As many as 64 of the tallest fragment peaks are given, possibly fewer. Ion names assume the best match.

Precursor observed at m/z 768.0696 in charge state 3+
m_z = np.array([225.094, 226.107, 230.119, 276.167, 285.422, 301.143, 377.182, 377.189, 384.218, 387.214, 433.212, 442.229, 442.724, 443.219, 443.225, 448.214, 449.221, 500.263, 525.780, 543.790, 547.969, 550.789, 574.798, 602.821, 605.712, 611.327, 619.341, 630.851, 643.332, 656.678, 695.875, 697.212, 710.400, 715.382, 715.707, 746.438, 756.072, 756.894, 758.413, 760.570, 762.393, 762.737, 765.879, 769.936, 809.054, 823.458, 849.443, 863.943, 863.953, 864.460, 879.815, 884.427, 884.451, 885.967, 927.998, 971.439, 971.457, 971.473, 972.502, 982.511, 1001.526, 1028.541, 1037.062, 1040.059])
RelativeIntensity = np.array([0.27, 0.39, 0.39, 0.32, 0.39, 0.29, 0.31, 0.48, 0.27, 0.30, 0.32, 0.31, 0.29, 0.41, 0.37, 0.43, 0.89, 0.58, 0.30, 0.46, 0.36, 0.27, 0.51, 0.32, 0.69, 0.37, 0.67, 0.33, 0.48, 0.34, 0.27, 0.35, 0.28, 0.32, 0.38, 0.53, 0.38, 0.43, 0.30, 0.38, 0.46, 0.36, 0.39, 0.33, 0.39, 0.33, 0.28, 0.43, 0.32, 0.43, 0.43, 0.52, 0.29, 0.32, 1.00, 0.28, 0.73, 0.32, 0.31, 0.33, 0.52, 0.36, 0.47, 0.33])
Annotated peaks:
  884.427 y7
  442.724 y7²⁺
  971.473 y8 +S
  643.332 y11²⁺ +SVK
  765.879 y14²⁺ +GST
  863.943 y16²⁺ +PV
  927.998 y17²⁺ +K
  1001.526 y18²⁺ +F
  715.382 y20³⁺ +AA
  448.214 b5
  758.413 b16²⁺
  1037.062 b20²⁺
  756.894 y14-H2O²⁺
  500.263 b11-H2O²⁺
  543.790 b12-H2O²⁺
  885.967 b18-H2O²⁺
  1028.541 b20-NH3²⁺
  762.393 prec-NH3³⁺
  442.229 PVGST internal
Top hit: SAAAFKPVGSTSVKSPSWQRPN (90%)
Formula: C102H160N30O31
Calculated monoisotopic mass: 2301.1866 Da
Precursor mass error: +0.2 ppm
Share of listed intensity explained: 33%
Bonds covered: 10 of 21
Source protein: PDZ and LIM domain protein 5 (Pdlim5, Q8CI51)
Position in protein: 345-366

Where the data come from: The origin of the sample is Mus musculus. Experimental condition: material: kidney; extract: endogenous peptide extract. Enzyme field: none; sample not digested. Data were collected on timsTOF HT.